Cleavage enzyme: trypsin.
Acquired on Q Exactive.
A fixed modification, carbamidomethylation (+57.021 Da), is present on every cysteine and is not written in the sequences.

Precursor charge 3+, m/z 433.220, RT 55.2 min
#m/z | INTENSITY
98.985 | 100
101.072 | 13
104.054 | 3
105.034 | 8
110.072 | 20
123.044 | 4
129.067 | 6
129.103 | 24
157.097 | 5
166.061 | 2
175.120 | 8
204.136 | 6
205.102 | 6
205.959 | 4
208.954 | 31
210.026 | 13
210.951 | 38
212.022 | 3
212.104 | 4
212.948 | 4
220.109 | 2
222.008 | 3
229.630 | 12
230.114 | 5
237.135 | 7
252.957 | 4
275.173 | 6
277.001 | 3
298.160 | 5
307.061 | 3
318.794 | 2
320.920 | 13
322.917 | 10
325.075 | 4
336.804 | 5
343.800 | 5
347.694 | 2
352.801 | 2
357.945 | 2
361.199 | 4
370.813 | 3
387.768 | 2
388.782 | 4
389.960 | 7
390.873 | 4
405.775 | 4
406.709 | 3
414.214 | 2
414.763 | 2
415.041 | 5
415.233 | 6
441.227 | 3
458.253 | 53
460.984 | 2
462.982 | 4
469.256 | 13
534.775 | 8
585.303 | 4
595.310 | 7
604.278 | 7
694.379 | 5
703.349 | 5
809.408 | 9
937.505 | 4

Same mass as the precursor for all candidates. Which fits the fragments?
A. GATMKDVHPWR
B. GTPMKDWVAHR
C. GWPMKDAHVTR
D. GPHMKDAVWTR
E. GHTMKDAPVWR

Best fit: A
b and y ions with a match: 17 for A, 1 for B, 1 for C, 1 for D and 2 for E.

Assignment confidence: 99%
Fragment matches:
m/z 458.253: y3
m/z 110.072: imm. H
m/z 101.072: a2
m/z 469.256: y7^2
m/z 229.630: y3^2
m/z 809.408: y6
m/z 534.775: y8^2
m/z 175.120: y1
m/z 604.278: b6
m/z 595.310: y4
m/z 129.067: b2
m/z 703.349: b7
m/z 298.160: y4^2
m/z 230.114: b3
m/z 694.379: y5
m/z 937.505: y7
m/z 361.199: y2
m/z 212.104: b3-H2O
m/z 585.303: y9^2
m/z 104.054: imm. M
m/z 441.227: y3-NH3
m/z 347.694: y5^2
m/z 414.214: y10^3